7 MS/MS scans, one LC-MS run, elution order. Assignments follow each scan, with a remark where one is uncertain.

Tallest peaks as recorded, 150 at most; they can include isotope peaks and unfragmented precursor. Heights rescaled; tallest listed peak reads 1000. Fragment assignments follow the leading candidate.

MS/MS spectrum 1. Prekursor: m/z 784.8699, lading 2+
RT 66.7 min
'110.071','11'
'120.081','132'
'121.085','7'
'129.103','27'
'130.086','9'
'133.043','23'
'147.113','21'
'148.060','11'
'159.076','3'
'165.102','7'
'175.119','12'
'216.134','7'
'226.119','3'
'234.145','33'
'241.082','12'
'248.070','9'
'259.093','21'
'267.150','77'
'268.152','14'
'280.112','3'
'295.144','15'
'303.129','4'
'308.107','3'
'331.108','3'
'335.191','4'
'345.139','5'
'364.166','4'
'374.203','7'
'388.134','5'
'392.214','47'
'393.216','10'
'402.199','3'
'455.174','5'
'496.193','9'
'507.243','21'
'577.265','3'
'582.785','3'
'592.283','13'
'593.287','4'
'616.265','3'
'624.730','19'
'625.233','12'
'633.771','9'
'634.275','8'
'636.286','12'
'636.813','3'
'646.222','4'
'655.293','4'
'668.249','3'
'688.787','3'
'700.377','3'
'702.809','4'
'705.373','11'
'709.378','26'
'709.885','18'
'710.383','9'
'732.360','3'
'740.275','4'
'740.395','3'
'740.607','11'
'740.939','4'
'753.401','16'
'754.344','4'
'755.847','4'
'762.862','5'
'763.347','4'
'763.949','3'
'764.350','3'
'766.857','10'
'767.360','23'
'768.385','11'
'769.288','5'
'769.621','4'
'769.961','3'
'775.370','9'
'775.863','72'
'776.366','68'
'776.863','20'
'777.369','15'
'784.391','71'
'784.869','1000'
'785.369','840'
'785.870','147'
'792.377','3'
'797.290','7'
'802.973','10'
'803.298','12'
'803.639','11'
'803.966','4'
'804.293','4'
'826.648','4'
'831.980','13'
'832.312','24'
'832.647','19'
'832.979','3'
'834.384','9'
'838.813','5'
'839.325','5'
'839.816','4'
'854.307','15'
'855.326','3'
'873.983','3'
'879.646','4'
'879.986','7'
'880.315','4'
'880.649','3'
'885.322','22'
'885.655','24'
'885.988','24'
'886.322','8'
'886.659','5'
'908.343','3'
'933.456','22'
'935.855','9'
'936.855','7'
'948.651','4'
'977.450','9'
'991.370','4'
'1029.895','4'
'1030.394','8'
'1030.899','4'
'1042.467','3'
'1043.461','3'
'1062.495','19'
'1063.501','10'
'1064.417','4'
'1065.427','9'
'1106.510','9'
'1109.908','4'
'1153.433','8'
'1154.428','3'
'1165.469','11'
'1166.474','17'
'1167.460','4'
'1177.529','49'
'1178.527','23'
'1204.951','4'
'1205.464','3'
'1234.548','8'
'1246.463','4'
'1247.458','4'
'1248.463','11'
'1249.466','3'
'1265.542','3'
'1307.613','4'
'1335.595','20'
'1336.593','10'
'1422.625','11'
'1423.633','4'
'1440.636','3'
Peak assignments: no assignments
Candidate: unassigned

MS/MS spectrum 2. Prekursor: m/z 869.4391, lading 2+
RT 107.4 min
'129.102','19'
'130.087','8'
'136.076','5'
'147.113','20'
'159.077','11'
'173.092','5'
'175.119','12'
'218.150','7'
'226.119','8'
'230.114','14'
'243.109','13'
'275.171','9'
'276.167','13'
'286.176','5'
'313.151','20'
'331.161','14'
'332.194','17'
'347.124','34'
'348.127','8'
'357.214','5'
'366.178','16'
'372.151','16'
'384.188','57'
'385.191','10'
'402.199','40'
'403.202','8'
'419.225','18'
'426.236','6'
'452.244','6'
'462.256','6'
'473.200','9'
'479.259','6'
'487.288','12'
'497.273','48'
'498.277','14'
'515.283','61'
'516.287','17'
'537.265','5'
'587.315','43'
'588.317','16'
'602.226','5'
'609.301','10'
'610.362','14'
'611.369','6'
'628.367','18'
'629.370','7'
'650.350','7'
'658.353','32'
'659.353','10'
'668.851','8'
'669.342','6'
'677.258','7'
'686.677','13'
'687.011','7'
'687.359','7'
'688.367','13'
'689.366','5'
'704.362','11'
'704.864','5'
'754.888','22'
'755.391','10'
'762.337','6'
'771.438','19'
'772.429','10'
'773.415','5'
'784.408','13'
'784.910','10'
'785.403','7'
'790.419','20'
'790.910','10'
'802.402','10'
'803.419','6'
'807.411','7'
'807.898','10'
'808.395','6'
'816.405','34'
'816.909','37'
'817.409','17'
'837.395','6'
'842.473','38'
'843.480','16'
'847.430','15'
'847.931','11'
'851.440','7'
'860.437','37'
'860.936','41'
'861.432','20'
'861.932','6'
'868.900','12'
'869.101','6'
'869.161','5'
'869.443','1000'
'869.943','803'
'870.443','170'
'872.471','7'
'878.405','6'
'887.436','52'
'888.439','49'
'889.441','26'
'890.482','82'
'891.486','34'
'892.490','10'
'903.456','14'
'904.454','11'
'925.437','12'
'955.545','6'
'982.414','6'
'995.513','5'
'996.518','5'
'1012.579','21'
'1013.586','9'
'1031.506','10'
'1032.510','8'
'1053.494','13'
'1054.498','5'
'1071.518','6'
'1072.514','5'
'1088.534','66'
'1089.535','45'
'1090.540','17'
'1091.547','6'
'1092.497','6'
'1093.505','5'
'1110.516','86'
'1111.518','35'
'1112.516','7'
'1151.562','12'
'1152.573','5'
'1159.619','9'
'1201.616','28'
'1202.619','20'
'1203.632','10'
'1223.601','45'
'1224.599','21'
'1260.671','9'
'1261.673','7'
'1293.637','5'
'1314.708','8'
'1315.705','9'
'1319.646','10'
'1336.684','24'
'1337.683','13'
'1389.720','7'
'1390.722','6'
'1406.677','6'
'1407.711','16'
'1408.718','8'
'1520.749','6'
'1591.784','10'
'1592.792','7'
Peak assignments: no assignments
Candidate: unidentified

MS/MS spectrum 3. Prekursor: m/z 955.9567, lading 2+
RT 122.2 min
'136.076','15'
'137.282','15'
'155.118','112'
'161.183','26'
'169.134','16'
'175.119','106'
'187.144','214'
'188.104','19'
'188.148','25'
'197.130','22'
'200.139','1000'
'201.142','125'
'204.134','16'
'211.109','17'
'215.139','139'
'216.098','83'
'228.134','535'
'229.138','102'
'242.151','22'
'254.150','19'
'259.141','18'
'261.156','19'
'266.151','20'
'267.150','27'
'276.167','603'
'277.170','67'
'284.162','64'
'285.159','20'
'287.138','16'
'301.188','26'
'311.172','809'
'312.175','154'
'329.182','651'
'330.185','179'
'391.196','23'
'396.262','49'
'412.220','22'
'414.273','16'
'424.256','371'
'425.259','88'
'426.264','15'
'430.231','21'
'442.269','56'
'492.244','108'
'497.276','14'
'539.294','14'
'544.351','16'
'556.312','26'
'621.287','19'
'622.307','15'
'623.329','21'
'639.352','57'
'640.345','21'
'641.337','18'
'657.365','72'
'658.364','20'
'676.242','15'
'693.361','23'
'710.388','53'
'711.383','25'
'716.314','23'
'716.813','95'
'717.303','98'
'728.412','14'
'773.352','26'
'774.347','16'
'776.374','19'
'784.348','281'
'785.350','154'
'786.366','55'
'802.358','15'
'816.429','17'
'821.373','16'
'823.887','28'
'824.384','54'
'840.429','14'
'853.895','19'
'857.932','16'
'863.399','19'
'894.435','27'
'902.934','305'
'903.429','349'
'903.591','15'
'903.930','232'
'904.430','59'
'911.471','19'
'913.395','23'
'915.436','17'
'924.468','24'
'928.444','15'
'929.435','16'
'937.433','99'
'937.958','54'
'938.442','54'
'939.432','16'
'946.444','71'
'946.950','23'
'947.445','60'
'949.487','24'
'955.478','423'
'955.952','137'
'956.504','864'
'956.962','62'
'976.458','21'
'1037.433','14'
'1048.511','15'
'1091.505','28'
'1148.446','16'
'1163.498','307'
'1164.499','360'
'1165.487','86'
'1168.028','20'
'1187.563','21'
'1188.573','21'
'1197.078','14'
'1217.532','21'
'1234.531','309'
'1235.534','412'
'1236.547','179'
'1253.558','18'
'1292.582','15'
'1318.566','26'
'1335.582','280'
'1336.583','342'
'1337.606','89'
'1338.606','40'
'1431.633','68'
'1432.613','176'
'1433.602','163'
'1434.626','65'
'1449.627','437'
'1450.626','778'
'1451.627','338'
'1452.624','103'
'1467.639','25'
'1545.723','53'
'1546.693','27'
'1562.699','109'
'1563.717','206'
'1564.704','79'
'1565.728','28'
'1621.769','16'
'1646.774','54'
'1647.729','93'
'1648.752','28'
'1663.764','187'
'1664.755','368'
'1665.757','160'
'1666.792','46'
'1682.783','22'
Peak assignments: no assignments
Candidate: unidentified

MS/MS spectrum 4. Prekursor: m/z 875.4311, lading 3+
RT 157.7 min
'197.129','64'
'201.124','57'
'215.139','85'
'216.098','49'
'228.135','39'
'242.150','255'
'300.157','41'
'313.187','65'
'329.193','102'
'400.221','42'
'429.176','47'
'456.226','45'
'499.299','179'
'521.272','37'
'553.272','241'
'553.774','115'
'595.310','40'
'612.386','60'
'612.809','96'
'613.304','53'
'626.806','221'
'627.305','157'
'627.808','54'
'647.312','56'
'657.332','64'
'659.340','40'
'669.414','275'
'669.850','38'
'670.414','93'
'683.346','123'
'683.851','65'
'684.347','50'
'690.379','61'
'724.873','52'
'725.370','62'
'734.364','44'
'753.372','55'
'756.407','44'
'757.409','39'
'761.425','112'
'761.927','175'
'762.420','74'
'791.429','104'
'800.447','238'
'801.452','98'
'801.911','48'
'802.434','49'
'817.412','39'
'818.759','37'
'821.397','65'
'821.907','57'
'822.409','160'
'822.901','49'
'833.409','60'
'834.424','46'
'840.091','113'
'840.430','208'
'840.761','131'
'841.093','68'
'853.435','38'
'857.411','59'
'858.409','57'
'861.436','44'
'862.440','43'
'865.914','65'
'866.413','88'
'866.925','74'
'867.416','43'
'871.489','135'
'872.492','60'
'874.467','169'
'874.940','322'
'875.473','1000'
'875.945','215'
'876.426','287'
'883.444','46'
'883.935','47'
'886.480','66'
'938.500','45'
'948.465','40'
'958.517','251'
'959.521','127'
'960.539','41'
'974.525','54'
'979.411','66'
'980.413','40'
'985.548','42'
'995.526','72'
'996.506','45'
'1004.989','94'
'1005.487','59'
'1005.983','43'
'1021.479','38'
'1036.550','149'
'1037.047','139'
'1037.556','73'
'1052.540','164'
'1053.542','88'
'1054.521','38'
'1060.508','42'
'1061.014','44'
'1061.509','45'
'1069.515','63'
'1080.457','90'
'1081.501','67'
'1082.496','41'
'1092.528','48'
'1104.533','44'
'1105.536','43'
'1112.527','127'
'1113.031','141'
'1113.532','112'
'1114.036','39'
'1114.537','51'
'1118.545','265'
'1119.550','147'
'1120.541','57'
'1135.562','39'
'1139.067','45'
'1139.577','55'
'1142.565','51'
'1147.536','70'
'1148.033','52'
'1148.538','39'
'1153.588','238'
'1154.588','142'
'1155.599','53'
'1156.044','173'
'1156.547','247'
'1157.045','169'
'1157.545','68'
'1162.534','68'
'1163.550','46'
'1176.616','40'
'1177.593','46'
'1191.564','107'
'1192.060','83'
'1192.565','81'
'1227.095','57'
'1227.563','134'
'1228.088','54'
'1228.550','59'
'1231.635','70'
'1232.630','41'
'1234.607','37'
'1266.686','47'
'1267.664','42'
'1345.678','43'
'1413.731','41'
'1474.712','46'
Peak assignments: no assignments
Candidate: no confident match

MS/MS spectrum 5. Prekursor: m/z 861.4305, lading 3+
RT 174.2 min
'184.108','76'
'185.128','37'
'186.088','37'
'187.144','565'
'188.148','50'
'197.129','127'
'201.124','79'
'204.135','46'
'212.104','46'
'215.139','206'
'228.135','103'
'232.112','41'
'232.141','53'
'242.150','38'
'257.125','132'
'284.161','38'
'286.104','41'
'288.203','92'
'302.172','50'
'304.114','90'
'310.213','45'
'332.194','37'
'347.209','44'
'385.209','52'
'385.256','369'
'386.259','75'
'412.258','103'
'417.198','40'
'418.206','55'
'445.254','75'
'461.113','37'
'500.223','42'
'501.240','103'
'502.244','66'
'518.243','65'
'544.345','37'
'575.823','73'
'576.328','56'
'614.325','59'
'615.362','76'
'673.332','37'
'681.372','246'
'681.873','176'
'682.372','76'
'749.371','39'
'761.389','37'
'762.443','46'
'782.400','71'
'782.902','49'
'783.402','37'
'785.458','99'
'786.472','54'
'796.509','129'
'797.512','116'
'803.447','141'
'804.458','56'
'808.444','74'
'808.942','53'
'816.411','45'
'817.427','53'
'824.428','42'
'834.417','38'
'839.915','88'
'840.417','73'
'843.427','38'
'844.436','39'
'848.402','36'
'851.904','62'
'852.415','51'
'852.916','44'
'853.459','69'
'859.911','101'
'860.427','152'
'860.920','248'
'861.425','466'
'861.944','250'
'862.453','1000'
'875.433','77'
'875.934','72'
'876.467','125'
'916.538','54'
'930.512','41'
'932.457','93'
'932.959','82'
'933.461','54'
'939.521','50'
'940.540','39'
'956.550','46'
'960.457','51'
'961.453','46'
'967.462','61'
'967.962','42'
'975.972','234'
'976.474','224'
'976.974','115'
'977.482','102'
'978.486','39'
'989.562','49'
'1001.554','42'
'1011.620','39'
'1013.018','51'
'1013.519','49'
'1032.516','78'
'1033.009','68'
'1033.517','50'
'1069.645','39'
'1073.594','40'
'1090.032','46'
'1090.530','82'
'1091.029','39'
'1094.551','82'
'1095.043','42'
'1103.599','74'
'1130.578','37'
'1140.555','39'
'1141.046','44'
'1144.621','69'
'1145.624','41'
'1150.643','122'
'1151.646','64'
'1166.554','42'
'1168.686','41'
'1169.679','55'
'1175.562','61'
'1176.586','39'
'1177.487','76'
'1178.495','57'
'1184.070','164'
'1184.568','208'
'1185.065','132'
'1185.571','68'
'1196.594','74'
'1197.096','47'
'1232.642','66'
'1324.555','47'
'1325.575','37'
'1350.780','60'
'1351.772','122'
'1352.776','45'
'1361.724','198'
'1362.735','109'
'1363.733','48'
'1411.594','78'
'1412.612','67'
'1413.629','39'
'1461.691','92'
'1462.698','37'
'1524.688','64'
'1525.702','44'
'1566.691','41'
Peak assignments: no assignments
Candidate: none found

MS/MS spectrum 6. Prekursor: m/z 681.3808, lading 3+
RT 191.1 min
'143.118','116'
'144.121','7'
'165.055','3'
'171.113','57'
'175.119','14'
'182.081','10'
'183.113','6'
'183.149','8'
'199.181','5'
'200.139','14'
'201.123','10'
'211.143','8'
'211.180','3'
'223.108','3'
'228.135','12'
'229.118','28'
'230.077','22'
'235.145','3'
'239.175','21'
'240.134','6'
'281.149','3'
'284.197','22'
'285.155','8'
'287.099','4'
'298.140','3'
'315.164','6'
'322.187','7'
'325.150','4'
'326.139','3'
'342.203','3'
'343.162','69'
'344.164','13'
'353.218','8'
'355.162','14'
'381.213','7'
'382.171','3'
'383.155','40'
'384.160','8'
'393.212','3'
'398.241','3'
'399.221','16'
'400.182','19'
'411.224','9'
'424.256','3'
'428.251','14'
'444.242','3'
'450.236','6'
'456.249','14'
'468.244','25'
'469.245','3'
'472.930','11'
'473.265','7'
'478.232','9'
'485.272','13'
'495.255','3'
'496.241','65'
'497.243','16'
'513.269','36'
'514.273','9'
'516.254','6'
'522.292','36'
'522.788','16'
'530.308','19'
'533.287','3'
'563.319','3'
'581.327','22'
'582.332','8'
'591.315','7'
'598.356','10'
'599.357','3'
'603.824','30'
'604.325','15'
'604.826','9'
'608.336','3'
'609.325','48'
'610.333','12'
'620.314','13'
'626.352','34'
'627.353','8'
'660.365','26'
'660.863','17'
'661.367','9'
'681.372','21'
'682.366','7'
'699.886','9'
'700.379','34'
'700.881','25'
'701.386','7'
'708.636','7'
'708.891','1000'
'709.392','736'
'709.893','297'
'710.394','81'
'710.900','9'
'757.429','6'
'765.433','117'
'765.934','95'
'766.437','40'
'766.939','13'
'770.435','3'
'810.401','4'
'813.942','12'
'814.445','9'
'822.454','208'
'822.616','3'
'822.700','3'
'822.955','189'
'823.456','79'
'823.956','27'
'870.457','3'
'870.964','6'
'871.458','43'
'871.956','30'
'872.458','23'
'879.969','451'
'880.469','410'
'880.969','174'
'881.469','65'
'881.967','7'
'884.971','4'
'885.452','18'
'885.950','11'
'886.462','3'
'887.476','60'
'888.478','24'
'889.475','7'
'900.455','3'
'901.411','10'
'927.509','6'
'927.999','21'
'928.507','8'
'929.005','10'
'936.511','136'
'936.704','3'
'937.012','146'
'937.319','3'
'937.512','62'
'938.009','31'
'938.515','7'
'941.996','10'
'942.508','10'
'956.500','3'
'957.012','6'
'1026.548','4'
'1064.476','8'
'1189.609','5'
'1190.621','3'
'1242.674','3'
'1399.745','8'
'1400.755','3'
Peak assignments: no assignments
Candidate: no reliable match

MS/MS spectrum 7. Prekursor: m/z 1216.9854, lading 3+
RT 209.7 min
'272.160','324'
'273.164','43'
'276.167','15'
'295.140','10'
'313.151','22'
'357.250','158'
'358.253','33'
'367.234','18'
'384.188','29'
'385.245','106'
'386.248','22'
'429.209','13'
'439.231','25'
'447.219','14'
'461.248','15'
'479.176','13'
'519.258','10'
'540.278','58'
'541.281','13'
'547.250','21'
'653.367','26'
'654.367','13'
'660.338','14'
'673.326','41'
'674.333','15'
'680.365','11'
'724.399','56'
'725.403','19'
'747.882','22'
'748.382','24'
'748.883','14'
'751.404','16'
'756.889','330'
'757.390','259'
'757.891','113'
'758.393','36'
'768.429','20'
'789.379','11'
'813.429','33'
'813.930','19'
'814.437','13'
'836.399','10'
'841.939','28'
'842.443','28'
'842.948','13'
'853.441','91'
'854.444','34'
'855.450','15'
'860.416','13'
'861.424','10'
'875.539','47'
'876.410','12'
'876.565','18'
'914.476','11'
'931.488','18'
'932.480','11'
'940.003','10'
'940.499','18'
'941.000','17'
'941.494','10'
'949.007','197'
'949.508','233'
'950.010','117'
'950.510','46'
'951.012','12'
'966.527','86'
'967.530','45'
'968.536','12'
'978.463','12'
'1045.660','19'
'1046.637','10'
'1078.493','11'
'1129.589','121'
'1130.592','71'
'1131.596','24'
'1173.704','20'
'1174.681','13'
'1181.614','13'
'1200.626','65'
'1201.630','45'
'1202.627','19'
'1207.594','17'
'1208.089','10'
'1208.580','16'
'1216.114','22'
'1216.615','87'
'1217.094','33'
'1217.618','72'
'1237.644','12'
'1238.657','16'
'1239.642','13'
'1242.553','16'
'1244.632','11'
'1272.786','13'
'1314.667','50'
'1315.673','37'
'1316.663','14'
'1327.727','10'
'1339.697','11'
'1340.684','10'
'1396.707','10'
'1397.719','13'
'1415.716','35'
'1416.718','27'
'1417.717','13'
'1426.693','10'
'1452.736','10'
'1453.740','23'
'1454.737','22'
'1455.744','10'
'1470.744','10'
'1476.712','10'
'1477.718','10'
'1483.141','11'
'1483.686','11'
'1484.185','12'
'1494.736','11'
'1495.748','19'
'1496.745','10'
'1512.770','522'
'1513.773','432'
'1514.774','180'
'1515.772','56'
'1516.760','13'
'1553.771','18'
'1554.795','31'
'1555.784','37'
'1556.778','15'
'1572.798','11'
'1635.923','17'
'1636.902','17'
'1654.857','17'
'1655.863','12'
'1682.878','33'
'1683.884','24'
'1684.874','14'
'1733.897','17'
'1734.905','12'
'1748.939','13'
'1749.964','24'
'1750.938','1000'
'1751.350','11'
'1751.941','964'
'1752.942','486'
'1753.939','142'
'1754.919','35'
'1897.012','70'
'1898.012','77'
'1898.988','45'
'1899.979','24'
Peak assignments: no assignments
Candidate: no reliable match

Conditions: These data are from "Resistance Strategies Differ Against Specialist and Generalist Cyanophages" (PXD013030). Sample conditions: organism: Synechococcus; treatment: cyanophage infection. Cleavage enzyme: trypsin. Instrument = Q Exactive; fragmentation = HCD.